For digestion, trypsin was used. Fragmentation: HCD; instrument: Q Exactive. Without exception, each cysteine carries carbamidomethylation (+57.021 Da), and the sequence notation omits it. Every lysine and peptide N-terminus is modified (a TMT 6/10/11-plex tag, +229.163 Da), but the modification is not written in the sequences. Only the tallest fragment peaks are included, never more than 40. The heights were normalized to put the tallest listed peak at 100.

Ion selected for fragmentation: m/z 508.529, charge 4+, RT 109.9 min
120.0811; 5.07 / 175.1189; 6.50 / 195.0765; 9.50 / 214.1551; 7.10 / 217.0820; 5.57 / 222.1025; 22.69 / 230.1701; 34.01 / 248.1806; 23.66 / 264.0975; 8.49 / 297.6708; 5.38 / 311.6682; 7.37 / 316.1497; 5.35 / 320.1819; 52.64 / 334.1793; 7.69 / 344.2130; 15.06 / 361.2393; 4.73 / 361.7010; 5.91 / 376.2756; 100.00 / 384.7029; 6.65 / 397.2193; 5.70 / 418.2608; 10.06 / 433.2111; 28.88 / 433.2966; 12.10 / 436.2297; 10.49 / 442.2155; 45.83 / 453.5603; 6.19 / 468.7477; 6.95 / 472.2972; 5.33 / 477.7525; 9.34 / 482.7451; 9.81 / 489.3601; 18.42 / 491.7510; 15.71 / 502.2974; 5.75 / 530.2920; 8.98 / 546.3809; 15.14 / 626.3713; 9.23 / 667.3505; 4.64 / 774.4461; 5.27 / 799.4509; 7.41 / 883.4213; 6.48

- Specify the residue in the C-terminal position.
  Lysine (K)

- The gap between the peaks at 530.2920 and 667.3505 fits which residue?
  The observed gap, 137.0585, agrees with the residue mass of histidine (H), 137.0589.

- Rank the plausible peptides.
  NWHTDVIEM[+15.9949]NGIK
ID confidence: 90%

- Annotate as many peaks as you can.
  internal-TD: 217.0820
cleaved tag: 230.1701
internal-TDV: 316.1497
b3^2: 334.1793
b1: 344.2130
y1: 376.2756
b4^2: 384.7029
b5-H2O^2: 433.2111
b5^2: 442.2155
b6-H2O^2: 482.7451
y2: 489.3601
b6^2: 491.7510
a2: 502.2974
b2: 530.2920
y3: 546.3809
b3: 667.3505
b5: 883.4213

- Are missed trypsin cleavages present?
  No.

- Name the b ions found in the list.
  b1, b2, b3, b4, b5 and b6.

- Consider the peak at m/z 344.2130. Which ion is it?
  The peak at m/z 344.2130 belongs to b1, i.e. the first residue (N), charge 1+.